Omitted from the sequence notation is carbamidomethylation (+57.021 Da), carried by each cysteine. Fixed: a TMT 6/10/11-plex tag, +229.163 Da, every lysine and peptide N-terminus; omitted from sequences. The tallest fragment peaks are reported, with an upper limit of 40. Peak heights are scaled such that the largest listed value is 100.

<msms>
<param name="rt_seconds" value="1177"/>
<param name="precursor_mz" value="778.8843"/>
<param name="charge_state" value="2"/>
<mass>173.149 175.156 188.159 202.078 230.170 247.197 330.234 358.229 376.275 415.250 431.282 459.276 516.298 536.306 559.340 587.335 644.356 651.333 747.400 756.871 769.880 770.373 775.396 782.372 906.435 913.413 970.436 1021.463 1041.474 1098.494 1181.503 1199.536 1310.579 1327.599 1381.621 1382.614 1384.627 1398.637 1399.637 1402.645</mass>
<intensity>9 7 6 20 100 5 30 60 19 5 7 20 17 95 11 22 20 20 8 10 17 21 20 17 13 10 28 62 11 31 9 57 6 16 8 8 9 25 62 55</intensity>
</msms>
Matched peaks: 230.170: tag ion | 330.234: a1 | 358.229: b1 | 376.275: y1 | 431.282: a2 | 459.276: b2 | 516.298: b3 | 536.306: y2 | 559.340: a4 | 587.335: b4 | 644.356: b5 | 651.333: y3 | 747.400: a6 | 769.880: parent-H2O++ | 770.373: parent-NH3++ | 775.396: b6 | 782.372: y4 | 906.435: b7 | 913.413: y5 | 970.436: y6 | 1021.463: b8 | 1041.474: y7 | 1098.494: y8 | 1181.503: b9 | 1199.536: y9
Assignment: QTGAGMMDCK
Reliability: very strong
Elemental formula: C57[13C]8H111N15[15N]2O20S3
Monoisotopic mass: 1555.7563 Da
Precursor error: -1.4 ppm
Intensity explained: 74%
Cleavages seen: 9 of 9
Order not fixed by the main ion series: none

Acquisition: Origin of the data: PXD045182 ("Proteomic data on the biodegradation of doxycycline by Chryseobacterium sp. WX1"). In terms of species, the sample is from Chryseobacterium sp. P567. The sample: strain: WX1; material: cells; time: 24 h; medium: doxycycline degradation medium. enzyme=trypsin. Precursors were fragmented using HCD; instrument: Orbitrap Exploris 480.